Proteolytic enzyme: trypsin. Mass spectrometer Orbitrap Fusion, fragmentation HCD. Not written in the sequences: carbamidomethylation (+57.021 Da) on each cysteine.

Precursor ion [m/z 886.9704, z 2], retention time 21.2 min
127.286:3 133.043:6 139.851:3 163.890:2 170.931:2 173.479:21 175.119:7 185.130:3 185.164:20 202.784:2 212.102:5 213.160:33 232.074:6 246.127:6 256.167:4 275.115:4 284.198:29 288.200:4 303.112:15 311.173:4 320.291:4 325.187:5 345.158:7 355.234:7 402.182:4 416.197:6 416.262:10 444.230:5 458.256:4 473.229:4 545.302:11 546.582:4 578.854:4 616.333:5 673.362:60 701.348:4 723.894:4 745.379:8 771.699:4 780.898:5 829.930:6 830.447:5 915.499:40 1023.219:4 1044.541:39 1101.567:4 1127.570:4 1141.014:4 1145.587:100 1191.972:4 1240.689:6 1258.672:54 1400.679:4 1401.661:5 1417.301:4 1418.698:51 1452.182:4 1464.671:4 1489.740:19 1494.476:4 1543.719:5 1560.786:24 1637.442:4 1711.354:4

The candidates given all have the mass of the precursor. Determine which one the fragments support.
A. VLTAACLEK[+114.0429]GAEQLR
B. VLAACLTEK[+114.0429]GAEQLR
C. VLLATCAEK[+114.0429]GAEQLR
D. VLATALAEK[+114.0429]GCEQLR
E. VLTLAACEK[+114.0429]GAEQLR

B, VLAACLTEK[+114.0429]GAEQLR. For the b and y ions, the match counts are 12 for A, 19 for B, 12 for C, 10 for D and 12 for E.

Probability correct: 99%
Peak identities:
- imm(C(cam)), 133.043
- y1, 175.119
- internal-LA, 185.130
- a2, 185.164
- b2, 213.160
- internal-AC, 232.074
- internal-LAA, 256.167
- b3, 284.198
- y2, 288.200
- internal-AAC, 303.112
- internal-ACL, 345.158
- b4, 355.234
- internal-LAAC, 416.197
- y3, 416.262
- y7 2+, 458.256
- y4, 545.302
- y5, 616.333
- y6, 673.362
- y11-NH3 2+, 701.348
- y12 2+, 745.379
- y13 2+, 780.898
- y7, 915.499
- y8, 1044.541
- y9-H2O, 1127.570
- y9, 1145.587
- y10, 1258.672
- y11-H2O, 1400.679
- y11-NH3, 1401.661
- y11, 1418.698
- y12, 1489.740
- y13, 1560.786